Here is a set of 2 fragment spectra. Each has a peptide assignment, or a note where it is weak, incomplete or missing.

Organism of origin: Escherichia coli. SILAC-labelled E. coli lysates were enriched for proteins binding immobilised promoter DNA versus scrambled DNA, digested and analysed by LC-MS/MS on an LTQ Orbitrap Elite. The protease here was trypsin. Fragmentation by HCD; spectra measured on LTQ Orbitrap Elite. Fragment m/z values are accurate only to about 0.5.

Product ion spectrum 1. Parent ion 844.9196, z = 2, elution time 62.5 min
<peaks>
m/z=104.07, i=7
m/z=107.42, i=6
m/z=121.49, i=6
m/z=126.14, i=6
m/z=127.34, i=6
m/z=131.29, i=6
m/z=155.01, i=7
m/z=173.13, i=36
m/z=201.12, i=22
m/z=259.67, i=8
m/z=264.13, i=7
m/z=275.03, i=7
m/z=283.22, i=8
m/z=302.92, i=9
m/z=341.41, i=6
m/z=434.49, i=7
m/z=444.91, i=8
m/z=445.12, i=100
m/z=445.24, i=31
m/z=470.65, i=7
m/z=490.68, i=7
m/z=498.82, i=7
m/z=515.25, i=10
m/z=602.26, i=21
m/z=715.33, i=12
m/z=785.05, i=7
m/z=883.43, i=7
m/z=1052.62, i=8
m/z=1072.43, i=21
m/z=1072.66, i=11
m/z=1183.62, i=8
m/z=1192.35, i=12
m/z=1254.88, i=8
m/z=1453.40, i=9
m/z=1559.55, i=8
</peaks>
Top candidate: SLSDTLEEVLSSSGEK[+8.0142] (90%)
Precursor error: +0.2 ppm
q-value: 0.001
Residues whose order the peaks leave open: S1-L2, S3-L6, E7-V9, S12-E15
Identified fragments:
155.01	y1
515.25	y5
602.26	y6
715.33	y7
1072.43	y10
201.12	b2
173.13	a2

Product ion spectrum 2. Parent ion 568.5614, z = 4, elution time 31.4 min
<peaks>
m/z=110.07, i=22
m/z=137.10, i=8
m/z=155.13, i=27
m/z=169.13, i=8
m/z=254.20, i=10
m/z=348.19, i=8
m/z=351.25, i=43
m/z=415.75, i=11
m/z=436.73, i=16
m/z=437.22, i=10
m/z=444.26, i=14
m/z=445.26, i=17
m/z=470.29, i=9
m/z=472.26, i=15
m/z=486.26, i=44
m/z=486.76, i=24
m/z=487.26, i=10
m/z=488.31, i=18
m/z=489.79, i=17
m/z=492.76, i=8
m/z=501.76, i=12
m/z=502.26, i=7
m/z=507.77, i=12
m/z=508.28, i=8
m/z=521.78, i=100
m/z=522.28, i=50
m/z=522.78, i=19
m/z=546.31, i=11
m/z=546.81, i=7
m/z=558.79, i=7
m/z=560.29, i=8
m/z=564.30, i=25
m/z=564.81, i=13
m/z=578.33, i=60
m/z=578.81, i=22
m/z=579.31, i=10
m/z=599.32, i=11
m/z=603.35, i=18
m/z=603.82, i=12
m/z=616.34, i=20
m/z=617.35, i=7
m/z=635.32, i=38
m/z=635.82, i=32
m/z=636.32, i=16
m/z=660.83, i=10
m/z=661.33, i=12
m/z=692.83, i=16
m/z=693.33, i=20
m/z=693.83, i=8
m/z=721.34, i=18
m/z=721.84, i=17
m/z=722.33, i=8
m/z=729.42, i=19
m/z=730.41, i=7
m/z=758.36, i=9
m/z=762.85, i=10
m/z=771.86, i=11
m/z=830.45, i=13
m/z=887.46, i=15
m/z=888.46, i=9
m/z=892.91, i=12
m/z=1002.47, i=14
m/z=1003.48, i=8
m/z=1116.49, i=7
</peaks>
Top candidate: unknown